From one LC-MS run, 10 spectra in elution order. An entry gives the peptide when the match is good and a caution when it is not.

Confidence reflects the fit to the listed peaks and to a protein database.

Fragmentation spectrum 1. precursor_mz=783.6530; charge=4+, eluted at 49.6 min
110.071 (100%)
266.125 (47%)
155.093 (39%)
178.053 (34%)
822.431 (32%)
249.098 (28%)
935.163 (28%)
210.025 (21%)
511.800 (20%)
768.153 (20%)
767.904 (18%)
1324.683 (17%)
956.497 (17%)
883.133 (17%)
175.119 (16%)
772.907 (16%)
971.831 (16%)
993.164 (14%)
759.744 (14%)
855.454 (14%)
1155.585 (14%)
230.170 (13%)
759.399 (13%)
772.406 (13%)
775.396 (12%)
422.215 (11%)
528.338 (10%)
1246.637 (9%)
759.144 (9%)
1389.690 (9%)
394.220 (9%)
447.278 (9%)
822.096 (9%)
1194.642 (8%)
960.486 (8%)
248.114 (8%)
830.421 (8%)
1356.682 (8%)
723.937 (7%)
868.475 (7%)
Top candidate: HQGVMVGM[Oxidation]GQK[TMTpro]DSYVGDEAQSK[TMTpro]R [45%] or HQGVM[Oxidation]VGMGQK[TMTpro]DSYVGDEAQSK[TMTpro]R [40%]
Identified fragments, taking the likeliest candidate:
* 110.071 = imm H
* 175.119 = y1
* 248.114 = b2-H2O
* 249.098 = b2-NH3
* 266.125 = b2
* 394.220 = a4
* 422.215 = b4
* 447.278 = y5^2
* 511.800 = y6^2
* 772.406 = y11^2
* 772.907 = y11^2 13C
* 1194.642 = y8

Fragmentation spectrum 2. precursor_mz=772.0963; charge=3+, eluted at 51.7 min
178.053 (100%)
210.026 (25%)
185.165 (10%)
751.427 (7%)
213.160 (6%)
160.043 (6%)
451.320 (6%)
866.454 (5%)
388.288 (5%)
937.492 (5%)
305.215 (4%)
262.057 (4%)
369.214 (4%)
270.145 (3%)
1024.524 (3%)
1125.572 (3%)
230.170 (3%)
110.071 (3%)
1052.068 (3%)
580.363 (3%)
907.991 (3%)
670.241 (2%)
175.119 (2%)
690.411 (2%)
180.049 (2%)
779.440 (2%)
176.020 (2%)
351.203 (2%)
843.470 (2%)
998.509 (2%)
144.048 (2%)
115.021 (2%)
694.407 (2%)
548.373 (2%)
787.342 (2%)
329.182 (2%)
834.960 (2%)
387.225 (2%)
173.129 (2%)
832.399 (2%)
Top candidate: VISSIEQK[TMTpro]TSADGNEK[TMTpro] [99%]
Modifications: a TMTpro tag on K8 and a TMTpro tag on K16; Formula: C86[13C]14H170N22[15N]4O35; Cleavages seen: 13 of 15; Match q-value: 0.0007; Source protein: 14-3-3 protein gamma (Ywhag, P61982); Order not shown by the fragments: V1-I2
Identified fragments:
* 185.165 = a2
* 213.160 = b2
* 305.215 = cleaved tag
* 369.214 = b4-H2O
* 387.225 = b4
* 451.320 = y1
* 580.363 = y2
* 690.411 = internal-EQK[TMTpro]
* 694.407 = y3
* 751.427 = y4
* 779.440 = y9^2
* 834.960 = y10-NH3^2
* 843.470 = y10^2
* 866.454 = y5
* 907.991 = y11^2
* 937.492 = y6
* 1024.524 = y7
* 1125.572 = y8

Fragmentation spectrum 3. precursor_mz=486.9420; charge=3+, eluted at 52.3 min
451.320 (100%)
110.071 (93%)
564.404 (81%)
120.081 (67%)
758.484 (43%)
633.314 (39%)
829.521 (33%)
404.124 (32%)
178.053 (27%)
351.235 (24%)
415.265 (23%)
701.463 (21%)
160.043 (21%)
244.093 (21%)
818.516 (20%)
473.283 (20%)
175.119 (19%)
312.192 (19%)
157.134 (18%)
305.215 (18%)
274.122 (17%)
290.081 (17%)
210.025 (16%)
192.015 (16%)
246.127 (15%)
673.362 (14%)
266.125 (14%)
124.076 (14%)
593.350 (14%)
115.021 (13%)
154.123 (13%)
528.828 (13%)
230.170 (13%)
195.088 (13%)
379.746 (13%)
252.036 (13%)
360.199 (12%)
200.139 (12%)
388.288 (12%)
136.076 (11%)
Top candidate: LC[Carbamidomethyl]ENIAGHLK[TMTpro] [99%]
Modifications: carbamidomethylation on C2 and a TMTpro tag on K10; Formula: C57[13C]7H108N16[15N]2O18S; Cleavages seen: 8 of 9; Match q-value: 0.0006; Order not shown by the fragments: N4-I5
Identified fragments:
* 110.071 = imm H
* 195.088 = internal-GH
* 244.093 = internal-EN
* 246.127 = a2
* 266.125 = internal-AGH
* 274.122 = b2
* 290.081 = internal-C[Carbamidomethyl]E
* 305.215 = cleaved tag
* 351.235 = y3^2
* 379.746 = y4^2
* 404.124 = internal-C[Carbamidomethyl]EN
* 415.265 = y5^2
* 451.320 = y1
* 528.828 = y7^2
* 564.404 = y2
* 593.350 = y8^2
* 673.362 = y9^2
* 701.463 = y3
* 758.484 = y4
* 829.521 = y5

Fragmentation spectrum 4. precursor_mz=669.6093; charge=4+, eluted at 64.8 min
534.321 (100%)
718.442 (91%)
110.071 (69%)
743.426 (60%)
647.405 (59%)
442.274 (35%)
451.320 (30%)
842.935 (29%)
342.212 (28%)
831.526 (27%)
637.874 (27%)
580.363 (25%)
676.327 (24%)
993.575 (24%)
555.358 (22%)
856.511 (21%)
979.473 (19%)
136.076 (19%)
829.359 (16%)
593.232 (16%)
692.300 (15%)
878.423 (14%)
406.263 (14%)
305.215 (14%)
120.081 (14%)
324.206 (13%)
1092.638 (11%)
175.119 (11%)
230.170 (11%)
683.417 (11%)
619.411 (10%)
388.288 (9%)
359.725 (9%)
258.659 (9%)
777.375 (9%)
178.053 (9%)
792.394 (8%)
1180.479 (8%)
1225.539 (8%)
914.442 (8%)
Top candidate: [TMTpro]-TQIAIC[Carbamidomethyl]PN[Deamidated]NHEVHIYEK[TMTpro] [50%] or [TMTpro]-TQIAIC[Carbamidomethyl]PNN[Deamidated]HEVHIYEK[TMTpro] [45%]
Identified fragments, taking the likeliest candidate:
* 110.071 = imm H
* 136.076 = imm Y
* 305.215 = cleaved tag
* 406.263 = b1
* 451.320 = y1
* 534.321 = b2
* 580.363 = y2
* 593.232 = internal-PN[Deamidated]NHE
* 619.411 = a3
* 647.405 = b3
* 692.300 = internal-PN[Deamidated]NHEV
* 718.442 = b4
* 743.426 = y3
* 792.394 = b11^2
* 831.526 = b5
* 842.935 = y11^2
* 856.511 = y4
* 914.442 = y12-NH3^2
* 993.575 = y5
* 1092.638 = y6

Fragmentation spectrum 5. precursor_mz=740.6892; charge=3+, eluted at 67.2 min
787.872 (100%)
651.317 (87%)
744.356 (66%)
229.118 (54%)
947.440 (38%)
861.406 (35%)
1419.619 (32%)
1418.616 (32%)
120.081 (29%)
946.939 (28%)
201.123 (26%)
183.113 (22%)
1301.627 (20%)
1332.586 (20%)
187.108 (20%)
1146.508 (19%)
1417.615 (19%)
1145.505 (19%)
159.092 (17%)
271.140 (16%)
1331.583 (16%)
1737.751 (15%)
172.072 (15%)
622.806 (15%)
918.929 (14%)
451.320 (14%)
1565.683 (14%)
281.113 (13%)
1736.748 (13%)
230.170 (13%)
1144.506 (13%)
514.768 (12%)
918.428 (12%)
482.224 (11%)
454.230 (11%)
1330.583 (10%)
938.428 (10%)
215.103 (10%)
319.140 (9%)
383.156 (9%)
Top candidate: LDVGNFSWGSEC[Carbamidomethyl]C[Carbamidomethyl]TRK[TMTpro] [99%]
Modifications: carbamidomethylation on C12, carbamidomethylation on C13 and a TMTpro tag on K16; Formula: C88[13C]7H147N25[15N]2O30S2; Cleavages seen: 10 of 15; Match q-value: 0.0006; Source protein: Small ribosomal subunit protein eS8 (Rps8, P62242); Order not shown by the fragments: L1-D2, S10-E11, C12-R15
Identified fragments:
* 120.081 = imm F
* 159.092 = imm W
* 172.072 = internal-GN
* 187.108 = internal-DV-CO
* 201.123 = a2
* 215.103 = internal-DV
* 229.118 = b2
* 271.140 = internal-VGN
* 319.140 = internal-GNF
* 451.320 = y1
* 482.224 = b5-NH3
* 514.768 = y5^2
* 622.806 = y7^2
* 651.317 = y8^2
* 744.356 = y9^2
* 787.872 = y10^2
* 861.406 = y11^2
* 918.428 = y12^2
* 918.929 = y12^2 13C
* 938.428 = y13-NH3^2
* 946.939 = y13^2
* 947.440 = y13^2 13C
* 1301.627 = y8

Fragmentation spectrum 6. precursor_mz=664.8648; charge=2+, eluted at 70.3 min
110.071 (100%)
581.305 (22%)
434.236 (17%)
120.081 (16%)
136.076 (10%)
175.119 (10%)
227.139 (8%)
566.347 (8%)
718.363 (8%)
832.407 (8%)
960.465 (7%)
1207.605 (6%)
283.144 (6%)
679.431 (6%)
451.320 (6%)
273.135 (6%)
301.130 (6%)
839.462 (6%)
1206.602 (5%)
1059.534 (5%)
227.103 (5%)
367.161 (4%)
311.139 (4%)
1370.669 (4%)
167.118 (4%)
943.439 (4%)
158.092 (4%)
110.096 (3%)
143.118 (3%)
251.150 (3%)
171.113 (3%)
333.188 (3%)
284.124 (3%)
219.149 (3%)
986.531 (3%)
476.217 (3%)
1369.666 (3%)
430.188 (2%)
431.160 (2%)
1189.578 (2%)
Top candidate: GLATFC[Carbamidomethyl]LDK[TMTpro] [90%]
Modifications: carbamidomethylation on C6 and a TMTpro tag on K9; Formula: C53[13C]7H98N12[15N]2O17S; Cleavages seen: 6 of 8; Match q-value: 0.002; Order not shown by the fragments: G1-L2, A3-T4
Identified fragments:
* 120.081 = imm F
* 143.118 = a2
* 171.113 = b2
* 451.320 = y1
* 566.347 = y2
* 679.431 = y3
* 839.462 = y4
* 986.531 = y5

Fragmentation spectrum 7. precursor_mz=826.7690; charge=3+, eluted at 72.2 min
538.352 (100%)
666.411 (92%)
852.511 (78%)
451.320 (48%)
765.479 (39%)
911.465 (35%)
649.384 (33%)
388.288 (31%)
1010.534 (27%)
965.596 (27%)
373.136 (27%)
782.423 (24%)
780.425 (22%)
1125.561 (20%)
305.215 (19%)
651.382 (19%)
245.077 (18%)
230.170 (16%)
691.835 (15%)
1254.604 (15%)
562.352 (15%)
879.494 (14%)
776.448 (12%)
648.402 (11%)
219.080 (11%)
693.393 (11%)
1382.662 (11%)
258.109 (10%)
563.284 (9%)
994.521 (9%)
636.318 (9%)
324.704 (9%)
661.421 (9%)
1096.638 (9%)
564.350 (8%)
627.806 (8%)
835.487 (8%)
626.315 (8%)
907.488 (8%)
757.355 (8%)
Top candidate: MSMK[TMTpro]EVDEQMLSVQSK[TMTpro] [98%]
Modifications: a TMTpro tag on K4 and a TMTpro tag on K16; Formula: C92[13C]14H182N22[15N]4O34S3; Cleavages seen: 13 of 15; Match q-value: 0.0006; Source protein: Tubulin beta-4A chain (Tubb4a, Q9D6F9); Order not shown by the fragments: M1-S2, M3-K4
Identified fragments:
* 219.080 = b2
* 245.077 = internal-DE
* 258.109 = internal-EQ
* 305.215 = cleaved tag
* 324.704 = y3-H2O^2
* 373.136 = internal-DEQ
* 451.320 = y1
* 538.352 = y2
* 562.352 = internal-K[TMTpro]E
* 563.284 = b7^2
* 564.350 = internal-MK[TMTpro]
* 627.806 = b8^2
* 648.402 = y3-H2O
* 649.384 = y3-NH3
* 651.382 = internal-SMK[TMTpro]
* 661.421 = internal-K[TMTpro]EV
* 666.411 = y3
* 691.835 = b9^2
* 693.393 = internal-MK[TMTpro]E
* 757.355 = b10^2
* 765.479 = y4
* 776.448 = internal-K[TMTpro]EVD
* 780.425 = internal-SMK[TMTpro]E
* 782.423 = b4
* 835.487 = y5-NH3
* 852.511 = y5
* 911.465 = b5
* 965.596 = y6
* 1010.534 = b6
* 1096.638 = y7
* 1125.561 = b7
* 1254.604 = b8
* 1382.662 = b9

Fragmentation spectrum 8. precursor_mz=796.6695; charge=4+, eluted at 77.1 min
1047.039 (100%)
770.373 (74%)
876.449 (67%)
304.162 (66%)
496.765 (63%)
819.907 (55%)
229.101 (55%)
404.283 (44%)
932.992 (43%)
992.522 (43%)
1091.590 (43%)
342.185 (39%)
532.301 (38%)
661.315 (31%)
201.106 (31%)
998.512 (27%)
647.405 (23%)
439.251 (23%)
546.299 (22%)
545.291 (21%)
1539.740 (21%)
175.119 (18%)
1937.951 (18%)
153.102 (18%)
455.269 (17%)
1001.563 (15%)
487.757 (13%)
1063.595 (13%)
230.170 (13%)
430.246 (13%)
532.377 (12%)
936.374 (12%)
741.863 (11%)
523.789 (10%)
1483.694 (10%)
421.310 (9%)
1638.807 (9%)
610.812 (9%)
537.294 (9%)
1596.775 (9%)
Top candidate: VK[TMTpro]DTEDVPMILVGNK[TMTpro]C[Carbamidomethyl]DLEDER [99%]
Modifications: a TMTpro tag on K2, a TMTpro tag on K15 and carbamidomethylation on C16; Formula: C123[13C]14H229N31[15N]4O46S2; Cleavages seen: 15 of 21; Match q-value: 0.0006; Order not shown by the fragments: V1-K2, T4-E5, N14-K15, C16-D17, L18-D20
Identified fragments:
* 175.119 = y1
* 201.106 = internal-PM-CO
* 229.101 = internal-PM
* 304.162 = y2
* 342.185 = internal-PMI
* 430.246 = b5-H2O^2
* 439.251 = b5^2
* 455.269 = internal-PMIL
* 487.757 = b6-H2O^2
* 496.765 = b6^2
* 532.377 = b2
* 537.294 = b7-H2O^2
* 546.299 = b7^2
* 647.405 = b3
* 661.315 = y5
* 741.863 = y9^2
* 770.373 = y10^2
* 819.907 = y11^2
* 876.449 = y12^2
* 932.992 = y13^2
* 936.374 = y7
* 992.522 = b6
* 998.512 = y14^2
* 1047.039 = y15^2
* 1063.595 = a7
* 1091.590 = b7
* 1539.740 = y10
* 1638.807 = y11

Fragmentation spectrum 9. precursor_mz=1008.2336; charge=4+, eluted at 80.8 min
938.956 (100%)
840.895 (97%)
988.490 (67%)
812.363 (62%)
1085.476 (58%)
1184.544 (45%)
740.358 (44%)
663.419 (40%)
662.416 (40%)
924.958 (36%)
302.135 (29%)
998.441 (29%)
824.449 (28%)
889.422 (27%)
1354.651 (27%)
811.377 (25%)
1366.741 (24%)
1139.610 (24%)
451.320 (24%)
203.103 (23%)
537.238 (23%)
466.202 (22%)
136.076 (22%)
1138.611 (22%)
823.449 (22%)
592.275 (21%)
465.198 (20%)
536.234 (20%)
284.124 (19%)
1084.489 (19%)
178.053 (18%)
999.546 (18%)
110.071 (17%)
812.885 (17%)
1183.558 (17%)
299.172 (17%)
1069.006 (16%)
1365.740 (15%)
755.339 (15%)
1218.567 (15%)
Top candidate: [TMTpro]-M[Oxidation]AAAAAEASGPSC[Carbamidomethyl]SSAAAAAGAGAAGVSEWLVLRDGC[Carbamidomethyl]MR via the M+1 peak [55%] or none of these [45%]
Identified fragments:
* 889.422 = y7-H2O
* 938.956 = y17^2
* 988.490 = y8-H2O

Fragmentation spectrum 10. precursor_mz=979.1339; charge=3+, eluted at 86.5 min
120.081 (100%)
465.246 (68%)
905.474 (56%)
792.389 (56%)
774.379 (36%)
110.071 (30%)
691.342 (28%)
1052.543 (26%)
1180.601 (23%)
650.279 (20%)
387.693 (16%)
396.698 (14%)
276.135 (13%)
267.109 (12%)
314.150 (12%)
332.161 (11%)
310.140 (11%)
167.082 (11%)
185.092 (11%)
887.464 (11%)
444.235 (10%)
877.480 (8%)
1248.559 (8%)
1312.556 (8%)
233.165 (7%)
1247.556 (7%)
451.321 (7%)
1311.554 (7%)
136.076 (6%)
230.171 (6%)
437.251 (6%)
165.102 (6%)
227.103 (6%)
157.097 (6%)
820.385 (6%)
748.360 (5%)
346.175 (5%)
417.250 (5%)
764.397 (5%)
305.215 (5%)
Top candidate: [TMTpro]-C[Carbamidomethyl]PETLFQPSFIGM[Oxidation]ESAGIHETTY [90%]
Modifications: a TMTpro tag on the N-terminus, carbamidomethylation on C1 and oxidation on M13; Formula: C124[13C]7H196N28[15N]2O42S2; Cleavages seen: 9 of 22; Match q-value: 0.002; Order not shown by the fragments: P2-E3, P8-I11, G12-A16, G17-I18, H19-Y23
Identified fragments:
* 110.071 = imm H
* 120.081 = imm F
* 136.076 = imm Y
* 157.097 = internal-PS-CO
* 167.082 = internal-PS-H2O
* 185.092 = internal-PS
* 227.103 = internal-PE
* 267.109 = internal-HE
* 276.135 = internal-FQ
* 305.215 = cleaved tag
* 314.150 = internal-PSF-H2O
* 332.161 = internal-PSF
* 437.251 = a1
* 465.246 = b1
* 650.279 = y5
* 691.342 = b3
* 764.397 = a4
* 774.379 = b4-H2O
* 792.389 = b4
* 820.385 = y7
* 877.480 = a5
* 887.464 = b5-H2O
* 905.474 = b5
* 1052.543 = b6
* 1180.601 = b7
* 1247.556 = y12-CH4SO
* 1248.559 = y12-CH4SO 13C
* 1311.554 = y12
* 1312.556 = y12 13C

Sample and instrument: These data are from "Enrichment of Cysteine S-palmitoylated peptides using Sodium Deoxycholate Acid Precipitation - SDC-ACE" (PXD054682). The study covers Acyrthosiphon pisum and Mus musculus. Carbonate membrane enrichment, NEM blocking of free cysteines, Lys-C/trypsin digestion, TMTpro labelling, SDC acid precipitation, DTT de-palmitoylation and iodoacetamide alkylation, high-pH RP fractionation into 20 fractions; nanoLC C18, Orbitrap Exploris 480, HCD. Sample conditions: material: tissue membrane protein fraction (pooled TMT mix of six tissues); tmt channels: kidney, heart, brain, liver, brown adipose tissue, white adipose tissue (2 replicates each), tissue mixture; extract: SDC-ACE enriched de-palmitoylated peptides; method: TMTpro labelling, high pH RP fractionation, Orbitrap Exploris 480, HCD; fraction: high pH fraction 04. The enzyme used for digestion was trypsin. Which fragmentation method? HCD.